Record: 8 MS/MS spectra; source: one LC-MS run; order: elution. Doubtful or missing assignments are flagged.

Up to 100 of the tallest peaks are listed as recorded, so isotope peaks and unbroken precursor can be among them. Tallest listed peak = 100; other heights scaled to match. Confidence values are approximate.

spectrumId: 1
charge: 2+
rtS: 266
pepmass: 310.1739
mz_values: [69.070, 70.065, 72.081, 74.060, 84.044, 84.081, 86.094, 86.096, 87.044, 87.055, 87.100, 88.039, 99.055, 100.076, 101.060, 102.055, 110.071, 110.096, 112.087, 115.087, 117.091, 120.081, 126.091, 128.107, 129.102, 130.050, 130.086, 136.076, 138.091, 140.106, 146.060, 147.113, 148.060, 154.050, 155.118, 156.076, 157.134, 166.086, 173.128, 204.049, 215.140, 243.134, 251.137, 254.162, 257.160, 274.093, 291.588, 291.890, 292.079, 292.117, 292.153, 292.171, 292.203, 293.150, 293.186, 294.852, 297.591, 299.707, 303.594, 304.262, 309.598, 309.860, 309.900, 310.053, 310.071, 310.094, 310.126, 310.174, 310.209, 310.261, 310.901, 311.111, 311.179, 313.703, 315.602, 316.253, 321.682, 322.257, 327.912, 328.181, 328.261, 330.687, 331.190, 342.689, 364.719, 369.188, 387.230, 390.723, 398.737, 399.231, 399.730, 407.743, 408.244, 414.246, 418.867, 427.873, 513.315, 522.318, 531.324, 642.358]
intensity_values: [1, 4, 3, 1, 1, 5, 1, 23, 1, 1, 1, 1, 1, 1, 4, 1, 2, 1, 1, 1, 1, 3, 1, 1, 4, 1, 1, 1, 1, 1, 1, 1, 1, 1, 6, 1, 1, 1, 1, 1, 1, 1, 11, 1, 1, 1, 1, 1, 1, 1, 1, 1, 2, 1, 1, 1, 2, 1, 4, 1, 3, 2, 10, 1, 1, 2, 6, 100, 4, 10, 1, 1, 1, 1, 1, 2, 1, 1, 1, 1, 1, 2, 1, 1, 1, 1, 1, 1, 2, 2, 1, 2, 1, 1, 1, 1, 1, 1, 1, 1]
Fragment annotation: nothing assigned
Peptide call: no reliable match

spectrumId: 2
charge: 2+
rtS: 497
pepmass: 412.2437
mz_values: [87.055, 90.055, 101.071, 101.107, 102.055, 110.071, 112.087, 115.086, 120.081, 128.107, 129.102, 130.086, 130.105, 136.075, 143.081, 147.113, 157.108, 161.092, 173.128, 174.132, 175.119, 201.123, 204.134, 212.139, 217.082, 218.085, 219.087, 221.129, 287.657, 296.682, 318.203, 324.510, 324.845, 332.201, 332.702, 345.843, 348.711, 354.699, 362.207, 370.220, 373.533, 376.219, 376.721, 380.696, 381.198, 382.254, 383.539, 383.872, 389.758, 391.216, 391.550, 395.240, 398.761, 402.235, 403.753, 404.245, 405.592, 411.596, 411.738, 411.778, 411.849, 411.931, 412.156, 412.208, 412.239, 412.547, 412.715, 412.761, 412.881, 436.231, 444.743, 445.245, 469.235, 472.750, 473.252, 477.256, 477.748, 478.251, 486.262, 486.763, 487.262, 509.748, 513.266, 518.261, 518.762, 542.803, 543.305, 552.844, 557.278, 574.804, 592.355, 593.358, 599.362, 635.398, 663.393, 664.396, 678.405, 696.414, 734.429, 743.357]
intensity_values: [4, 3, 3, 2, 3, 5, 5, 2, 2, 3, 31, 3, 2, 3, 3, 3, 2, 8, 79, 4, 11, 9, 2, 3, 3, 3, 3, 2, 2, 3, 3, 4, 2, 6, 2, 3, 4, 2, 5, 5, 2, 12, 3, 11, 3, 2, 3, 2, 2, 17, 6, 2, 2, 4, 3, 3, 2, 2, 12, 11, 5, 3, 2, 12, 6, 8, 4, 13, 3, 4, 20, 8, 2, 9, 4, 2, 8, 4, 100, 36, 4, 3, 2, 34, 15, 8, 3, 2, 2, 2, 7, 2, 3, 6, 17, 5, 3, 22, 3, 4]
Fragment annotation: nothing assigned
Peptide call: none found

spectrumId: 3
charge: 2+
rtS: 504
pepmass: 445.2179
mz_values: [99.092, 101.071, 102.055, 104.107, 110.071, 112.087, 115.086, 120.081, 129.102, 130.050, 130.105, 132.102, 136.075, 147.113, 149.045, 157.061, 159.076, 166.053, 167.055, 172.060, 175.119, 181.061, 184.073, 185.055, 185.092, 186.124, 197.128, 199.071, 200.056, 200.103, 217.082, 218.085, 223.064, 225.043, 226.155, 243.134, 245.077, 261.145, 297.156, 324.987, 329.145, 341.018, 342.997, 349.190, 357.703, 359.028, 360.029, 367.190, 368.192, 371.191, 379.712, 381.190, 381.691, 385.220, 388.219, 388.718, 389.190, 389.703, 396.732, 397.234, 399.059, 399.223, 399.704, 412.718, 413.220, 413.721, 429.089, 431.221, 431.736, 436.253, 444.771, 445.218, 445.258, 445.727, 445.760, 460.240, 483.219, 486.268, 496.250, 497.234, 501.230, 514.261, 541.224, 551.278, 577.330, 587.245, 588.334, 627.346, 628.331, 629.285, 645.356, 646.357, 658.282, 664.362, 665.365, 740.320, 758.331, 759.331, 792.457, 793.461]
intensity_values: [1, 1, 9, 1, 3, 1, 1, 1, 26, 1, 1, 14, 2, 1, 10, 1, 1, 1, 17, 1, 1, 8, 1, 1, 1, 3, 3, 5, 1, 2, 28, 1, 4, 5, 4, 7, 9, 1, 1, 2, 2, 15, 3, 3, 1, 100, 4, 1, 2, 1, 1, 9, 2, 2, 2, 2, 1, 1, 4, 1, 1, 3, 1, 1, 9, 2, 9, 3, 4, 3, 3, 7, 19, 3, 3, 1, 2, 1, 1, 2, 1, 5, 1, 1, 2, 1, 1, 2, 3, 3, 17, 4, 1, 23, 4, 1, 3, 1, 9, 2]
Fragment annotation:
132.102: y1
261.145: y2
460.240: y4
588.334: y5
645.356: y6
245.077: b2
501.230: b5
629.285: b6
758.331: b7
243.134: y2-18
371.191: y3-18
627.346: y6-18
628.331: y6-17
483.219: b5-18
740.320: b7-18
217.082: a2
445.218: prec^2
329.145: int. AQE
385.220: int. GKAQ
101.071: imm. Q
102.055: imm. E
218.085: a2+i
646.357: y6+i
759.331: b7+i
Peptide call: DEGKAQEL
Chance of being right: 95%
Competing matches: none
Mods: none | Calculated mass: 888.4189 Da

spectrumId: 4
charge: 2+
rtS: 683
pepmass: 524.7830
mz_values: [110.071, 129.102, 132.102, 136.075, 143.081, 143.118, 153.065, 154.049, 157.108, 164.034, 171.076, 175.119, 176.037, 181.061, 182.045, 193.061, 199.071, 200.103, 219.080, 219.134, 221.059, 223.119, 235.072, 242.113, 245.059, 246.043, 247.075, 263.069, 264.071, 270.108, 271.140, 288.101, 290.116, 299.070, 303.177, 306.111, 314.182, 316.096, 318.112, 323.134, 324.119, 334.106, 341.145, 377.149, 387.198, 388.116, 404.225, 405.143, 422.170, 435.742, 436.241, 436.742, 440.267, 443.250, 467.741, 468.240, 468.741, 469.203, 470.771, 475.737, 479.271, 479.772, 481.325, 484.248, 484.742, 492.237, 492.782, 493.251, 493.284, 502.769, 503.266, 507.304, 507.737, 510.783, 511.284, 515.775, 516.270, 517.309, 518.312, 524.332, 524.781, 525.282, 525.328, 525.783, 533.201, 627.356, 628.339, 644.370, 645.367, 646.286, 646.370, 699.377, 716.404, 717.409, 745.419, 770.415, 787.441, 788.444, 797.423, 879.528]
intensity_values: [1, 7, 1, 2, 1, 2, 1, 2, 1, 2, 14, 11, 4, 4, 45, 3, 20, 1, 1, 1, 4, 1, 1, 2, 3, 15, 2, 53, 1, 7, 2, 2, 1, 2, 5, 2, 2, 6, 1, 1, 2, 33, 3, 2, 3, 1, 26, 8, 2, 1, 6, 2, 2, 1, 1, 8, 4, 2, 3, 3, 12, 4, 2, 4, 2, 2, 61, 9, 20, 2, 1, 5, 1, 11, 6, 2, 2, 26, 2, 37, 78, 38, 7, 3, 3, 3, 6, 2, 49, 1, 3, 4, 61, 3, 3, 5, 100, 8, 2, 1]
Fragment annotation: nothing assigned
Peptide call: unidentified

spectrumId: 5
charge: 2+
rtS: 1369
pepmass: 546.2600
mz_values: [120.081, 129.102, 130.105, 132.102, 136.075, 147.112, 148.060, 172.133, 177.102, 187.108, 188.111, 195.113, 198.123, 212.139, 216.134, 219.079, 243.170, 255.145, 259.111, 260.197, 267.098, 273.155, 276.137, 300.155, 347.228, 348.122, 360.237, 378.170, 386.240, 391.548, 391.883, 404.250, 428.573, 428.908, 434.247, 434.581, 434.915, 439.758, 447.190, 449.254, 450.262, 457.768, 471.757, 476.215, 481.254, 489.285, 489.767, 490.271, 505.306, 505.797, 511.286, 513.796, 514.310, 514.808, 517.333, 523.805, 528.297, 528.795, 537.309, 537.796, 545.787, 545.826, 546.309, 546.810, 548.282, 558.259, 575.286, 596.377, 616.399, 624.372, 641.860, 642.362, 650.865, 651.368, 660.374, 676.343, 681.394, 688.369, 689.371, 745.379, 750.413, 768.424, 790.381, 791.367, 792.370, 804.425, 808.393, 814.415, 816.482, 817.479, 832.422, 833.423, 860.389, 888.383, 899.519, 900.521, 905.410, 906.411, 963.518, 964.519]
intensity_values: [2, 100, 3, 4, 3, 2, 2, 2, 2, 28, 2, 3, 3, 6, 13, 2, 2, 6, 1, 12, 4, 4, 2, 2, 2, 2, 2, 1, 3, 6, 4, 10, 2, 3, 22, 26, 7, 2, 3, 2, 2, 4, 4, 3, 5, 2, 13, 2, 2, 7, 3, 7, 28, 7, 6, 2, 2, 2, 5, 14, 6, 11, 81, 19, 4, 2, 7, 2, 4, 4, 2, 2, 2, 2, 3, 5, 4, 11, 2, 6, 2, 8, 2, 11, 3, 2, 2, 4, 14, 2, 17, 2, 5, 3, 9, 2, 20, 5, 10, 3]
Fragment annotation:
187.108: y2
548.282: b4
676.343: b5
791.367: b6
905.410: b7
888.383: b7-17
136.075: imm. Y
188.111: y2+i
792.370: b6+i
906.411: b7+i
Peptide call: DRYLQDNPA
Chance of being right: 65%
Competing matches: none
Further peaks fit a co-eluting peptide: KM(ox)AEVIGSKL (2+, m/z 546.31): y1 132.102, y2 260.197, b2 276.137, y3 347.228, y4 404.250, b4 476.215, y5 517.333, b5 575.286, y6 616.399, b6 688.369, y8 816.482, b8 832.422, y9 963.518

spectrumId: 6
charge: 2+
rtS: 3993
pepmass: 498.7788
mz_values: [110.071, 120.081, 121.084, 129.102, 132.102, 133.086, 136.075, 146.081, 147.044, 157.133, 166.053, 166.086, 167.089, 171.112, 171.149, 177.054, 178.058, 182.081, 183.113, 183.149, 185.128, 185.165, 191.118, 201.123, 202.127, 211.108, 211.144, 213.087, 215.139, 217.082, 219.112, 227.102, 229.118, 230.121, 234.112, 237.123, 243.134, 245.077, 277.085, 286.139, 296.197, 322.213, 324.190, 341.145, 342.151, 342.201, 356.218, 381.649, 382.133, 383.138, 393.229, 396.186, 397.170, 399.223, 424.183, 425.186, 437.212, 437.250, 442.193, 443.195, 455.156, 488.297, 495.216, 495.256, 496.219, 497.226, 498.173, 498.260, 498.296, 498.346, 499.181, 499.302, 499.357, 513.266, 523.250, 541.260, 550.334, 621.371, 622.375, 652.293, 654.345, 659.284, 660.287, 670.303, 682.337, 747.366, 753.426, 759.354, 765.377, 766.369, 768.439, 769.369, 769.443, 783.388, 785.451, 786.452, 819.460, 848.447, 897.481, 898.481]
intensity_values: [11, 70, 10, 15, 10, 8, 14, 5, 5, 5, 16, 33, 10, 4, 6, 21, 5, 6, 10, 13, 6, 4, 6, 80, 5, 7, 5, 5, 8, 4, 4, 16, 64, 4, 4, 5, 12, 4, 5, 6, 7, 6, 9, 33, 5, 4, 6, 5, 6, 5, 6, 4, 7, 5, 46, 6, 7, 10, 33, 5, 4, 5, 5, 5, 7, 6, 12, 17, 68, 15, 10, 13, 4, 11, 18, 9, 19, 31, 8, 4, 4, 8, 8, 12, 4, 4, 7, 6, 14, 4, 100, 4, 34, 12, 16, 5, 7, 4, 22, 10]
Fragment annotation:
182.081: y1
437.250: y3
550.334: y4
621.371: y5
768.439: y6
897.481: y7
229.118: b2
211.108: b2-18
201.123: a2
488.297: int. FAIR
120.081: imm. F
136.075: imm. Y
121.084: imm. F+i
202.127: a2+i
230.121: b2+i
622.375: y5+i
769.443: y6+i
898.481: y7+i
Peptide call: VEFAIRVY
Chance of being right: 98%
Competing matches: none
Mods: none | Calculated mass: 995.5440 Da

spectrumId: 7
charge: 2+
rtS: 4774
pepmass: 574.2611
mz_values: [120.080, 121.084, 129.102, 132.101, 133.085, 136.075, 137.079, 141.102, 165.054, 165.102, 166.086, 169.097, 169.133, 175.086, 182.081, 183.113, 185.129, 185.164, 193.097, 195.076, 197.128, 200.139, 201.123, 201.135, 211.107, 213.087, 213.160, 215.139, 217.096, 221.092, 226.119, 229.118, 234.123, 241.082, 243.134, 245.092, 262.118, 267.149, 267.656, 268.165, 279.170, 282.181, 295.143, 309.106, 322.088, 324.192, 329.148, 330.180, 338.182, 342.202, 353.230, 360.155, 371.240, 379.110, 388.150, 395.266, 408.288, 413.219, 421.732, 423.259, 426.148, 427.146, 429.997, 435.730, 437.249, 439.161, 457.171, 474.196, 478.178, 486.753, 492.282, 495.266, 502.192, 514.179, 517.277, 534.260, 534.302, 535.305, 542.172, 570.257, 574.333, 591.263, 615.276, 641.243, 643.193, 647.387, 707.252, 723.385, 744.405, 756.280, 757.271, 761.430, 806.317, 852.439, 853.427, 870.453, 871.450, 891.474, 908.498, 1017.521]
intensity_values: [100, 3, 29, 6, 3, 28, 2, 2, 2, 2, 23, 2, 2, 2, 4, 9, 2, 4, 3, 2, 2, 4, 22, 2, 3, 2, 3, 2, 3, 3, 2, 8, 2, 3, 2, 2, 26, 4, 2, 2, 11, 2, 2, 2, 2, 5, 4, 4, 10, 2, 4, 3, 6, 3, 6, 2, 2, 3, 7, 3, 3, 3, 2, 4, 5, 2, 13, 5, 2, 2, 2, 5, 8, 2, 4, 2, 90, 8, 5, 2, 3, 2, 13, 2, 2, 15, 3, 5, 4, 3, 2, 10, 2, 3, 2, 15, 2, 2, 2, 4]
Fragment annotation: nothing assigned
Peptide call: none found

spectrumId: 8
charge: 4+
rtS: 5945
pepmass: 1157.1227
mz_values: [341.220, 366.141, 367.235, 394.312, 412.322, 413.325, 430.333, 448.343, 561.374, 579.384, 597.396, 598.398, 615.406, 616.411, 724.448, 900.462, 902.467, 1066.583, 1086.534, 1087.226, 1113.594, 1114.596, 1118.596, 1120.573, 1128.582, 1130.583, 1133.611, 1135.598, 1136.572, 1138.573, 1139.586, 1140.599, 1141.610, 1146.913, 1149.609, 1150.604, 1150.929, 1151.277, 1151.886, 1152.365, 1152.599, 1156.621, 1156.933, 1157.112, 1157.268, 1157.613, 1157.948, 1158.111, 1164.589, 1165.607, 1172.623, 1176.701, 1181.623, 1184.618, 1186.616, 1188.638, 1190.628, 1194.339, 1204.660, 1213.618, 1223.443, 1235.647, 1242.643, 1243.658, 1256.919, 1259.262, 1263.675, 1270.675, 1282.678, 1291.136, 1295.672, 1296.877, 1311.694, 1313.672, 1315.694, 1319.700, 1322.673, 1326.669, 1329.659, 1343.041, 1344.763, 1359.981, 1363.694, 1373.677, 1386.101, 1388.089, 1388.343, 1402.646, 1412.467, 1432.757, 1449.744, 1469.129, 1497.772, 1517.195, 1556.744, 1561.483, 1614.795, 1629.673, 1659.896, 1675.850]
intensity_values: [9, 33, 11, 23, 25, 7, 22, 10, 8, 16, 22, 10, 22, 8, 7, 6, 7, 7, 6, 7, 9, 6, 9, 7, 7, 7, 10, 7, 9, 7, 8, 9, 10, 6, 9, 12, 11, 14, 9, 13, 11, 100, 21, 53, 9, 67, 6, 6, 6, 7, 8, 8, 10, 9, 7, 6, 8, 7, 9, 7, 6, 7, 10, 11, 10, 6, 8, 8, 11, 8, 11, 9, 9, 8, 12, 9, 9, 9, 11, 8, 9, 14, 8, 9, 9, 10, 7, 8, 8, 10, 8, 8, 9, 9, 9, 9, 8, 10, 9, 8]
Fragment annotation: nothing assigned
Peptide call: not identified

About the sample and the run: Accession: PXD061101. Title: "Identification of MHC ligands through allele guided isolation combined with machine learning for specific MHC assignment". The biological source of the sample is Homo sapiens. The study tests how the acetonitrile concentration used to elute MHC class I ligands from C18 cartridges changes which ligands are recovered, including modified peptides and allele-specific ligands. Immunoprecipitated MHC eluates from one cell line lysate were split and eluted with 5%, 20%, 35%, 50% acetonitrile or a sequential mix. The data also support a new MHC class I ligand prediction algorithm. W6/32 immunoprecipitation of MHC class I from CHAPS lysates, TFA elution, split onto C18 Sep-Pak with 5/20/35/50% ACN or sequential elution, C18 desalting; nanoLC (EASY-nLC 1200, C18-AQ, 44 min) on Orbitrap Exploris 480 / Q Exactive, DDA. Experimental condition: strain: LP-1; material: cell line MHC class I immunopeptides; extract: 50% acetonitrile C18 elution. The peptides went into the measurement without being digested by a protease. Fragmentation type: HCD.